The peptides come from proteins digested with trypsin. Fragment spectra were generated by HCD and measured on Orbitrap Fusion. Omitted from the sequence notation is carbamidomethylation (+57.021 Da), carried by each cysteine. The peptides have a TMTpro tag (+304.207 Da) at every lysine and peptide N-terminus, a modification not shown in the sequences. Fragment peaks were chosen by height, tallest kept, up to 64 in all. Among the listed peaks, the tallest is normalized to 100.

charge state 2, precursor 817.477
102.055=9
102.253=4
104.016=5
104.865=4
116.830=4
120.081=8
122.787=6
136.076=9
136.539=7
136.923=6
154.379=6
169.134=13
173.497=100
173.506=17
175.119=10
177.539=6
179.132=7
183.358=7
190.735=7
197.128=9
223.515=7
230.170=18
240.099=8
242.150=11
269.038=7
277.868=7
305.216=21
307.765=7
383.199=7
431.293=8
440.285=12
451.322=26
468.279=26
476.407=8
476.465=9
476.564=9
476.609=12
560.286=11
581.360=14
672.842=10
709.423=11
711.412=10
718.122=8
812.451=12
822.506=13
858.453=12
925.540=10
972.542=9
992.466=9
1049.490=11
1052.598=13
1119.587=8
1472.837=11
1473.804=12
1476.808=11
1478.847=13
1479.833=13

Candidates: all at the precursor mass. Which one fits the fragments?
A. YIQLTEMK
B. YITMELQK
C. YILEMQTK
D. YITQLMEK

Selected: A, YIQLTEMK. Matched ions (b and y): 9 for A, 3 for B, 3 for C and 4 for D.

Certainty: confident, 99%
Fragment assignments: 102.055 = imm E; 136.076 = imm Y; 305.216 = cleaved tag; 440.285 = a1; 451.322 = y1; 468.279 = b1; 581.360 = b2; 709.423 = b3; 711.412 = y3; 812.451 = y4; 822.506 = b4; 925.540 = y5; 1052.598 = b6